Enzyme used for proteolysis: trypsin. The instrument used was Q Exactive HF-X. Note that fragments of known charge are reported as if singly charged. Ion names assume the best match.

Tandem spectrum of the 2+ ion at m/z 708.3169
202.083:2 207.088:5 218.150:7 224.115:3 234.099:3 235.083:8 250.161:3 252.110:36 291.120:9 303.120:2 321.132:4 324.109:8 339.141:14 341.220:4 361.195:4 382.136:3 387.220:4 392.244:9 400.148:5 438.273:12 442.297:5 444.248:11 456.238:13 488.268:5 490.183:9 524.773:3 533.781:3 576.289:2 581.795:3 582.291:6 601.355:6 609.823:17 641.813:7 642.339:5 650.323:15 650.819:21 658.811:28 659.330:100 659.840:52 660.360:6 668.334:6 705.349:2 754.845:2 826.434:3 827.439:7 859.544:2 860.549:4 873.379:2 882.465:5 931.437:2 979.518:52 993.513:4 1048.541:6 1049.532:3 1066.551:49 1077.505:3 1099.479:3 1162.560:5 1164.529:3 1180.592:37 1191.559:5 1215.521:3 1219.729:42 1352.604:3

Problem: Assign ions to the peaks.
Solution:
- 659.330: precursor-H3PO4++
- 979.518: y9-H3PO4+
- 659.840: precursor-H3PO4++ iso1
- 1066.551: y10-H3PO4+
- 1180.592: y11-H3PO4+
- 252.110: b2+
- 339.141: b3+
- 235.083: b2-NH3+
- 601.355: y5-H3PO4+
- 882.465: y8-H3PO4+
- 488.268: y4-H3PO4+
- 321.132: b3-H2O+
- 387.220: y3-H3PO4+
- 250.161: y2-H3PO4+
- 533.781: y10-H3PO4++
- 1164.529: y10+
- 234.099: b2-H2O+
- 224.115: a2+
- 1077.505: y9+
- 202.083: int NS
- 931.437: b9+

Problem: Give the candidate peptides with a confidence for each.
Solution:
1) HNSPSGHLTHS(ph)R(+6) (0.98)

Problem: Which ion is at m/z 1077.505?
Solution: The peak at m/z 1077.505 comes from y9+, that is, the last 9 residues (PSGHLTHSR), charge 1+.